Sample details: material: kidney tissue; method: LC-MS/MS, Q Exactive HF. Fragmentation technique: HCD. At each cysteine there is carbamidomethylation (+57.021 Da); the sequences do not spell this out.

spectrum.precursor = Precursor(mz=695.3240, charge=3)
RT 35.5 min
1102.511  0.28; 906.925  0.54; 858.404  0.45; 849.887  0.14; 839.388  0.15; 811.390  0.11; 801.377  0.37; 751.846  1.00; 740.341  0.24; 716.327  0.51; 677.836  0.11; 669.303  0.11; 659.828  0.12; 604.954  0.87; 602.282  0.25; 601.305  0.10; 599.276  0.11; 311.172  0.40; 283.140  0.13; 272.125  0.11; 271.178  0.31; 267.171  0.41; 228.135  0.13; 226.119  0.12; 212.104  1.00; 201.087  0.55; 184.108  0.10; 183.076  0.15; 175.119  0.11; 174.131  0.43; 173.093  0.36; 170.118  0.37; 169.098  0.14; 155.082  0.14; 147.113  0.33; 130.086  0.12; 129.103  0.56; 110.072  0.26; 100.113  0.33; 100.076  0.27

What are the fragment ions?
ion	m/z
y1	147.113
y6	669.303
y7	740.341
y11	1102.511
y12^2	602.282
y14^2	716.327
y16^2	801.377
y17^2	858.404
y18^2	906.925
y18^3	604.954
b2	201.087
b3	272.125
y1-18	129.103
y1-17	130.086
y17-17^2	849.887
b2-18	183.076
a2	173.093
int. GP	155.082
int. AP	169.098
int. PN-28	184.108
int. PN	212.104
int. APN	283.140
int. PNV	311.172
immonium H	110.072

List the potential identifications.
EAAPNVANNTGPHAASCFGAK
Confidence in the match: 0.99